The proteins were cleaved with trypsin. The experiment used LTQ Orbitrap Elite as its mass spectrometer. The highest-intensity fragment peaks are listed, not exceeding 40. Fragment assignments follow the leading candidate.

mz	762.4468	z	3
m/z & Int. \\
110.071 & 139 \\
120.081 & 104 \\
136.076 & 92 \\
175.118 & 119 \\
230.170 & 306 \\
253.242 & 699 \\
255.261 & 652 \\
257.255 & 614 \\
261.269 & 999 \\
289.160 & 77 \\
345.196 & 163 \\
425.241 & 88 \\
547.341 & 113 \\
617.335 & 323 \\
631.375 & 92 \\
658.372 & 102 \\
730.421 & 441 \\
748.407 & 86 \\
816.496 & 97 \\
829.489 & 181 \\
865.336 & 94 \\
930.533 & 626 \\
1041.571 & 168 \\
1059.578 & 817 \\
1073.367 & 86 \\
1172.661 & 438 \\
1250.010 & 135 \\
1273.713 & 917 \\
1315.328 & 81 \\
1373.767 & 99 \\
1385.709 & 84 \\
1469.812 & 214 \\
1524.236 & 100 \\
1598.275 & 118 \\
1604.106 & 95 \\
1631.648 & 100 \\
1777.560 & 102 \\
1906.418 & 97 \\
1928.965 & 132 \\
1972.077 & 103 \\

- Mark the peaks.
  1273.713 is y12 | 1059.578 is y10 | 930.533 is y9 | 730.421 is y7 | 1172.661 is y11 | 617.335 is y6 | 230.170 is cleaved tag | 829.489 is y8 | 1041.571 is y10-18 | 345.196 is b1 | 175.118 is y1 | 816.496 is b3 | 289.160 is y2

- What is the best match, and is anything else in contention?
  [TMT6plex]-DK[TMT6plex]NPVTIETVLGSIANR
Assignment confidence: 99%
Other candidates: -

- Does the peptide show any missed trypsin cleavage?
  1, C-terminal to K2.

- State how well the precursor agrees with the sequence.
  Since the calculated m/z is 762.4458, the error works out to +1.3 ppm.

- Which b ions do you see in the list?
  b1 and b3.

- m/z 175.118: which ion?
  m/z 175.118: y1, the last residue (R), charge 1+.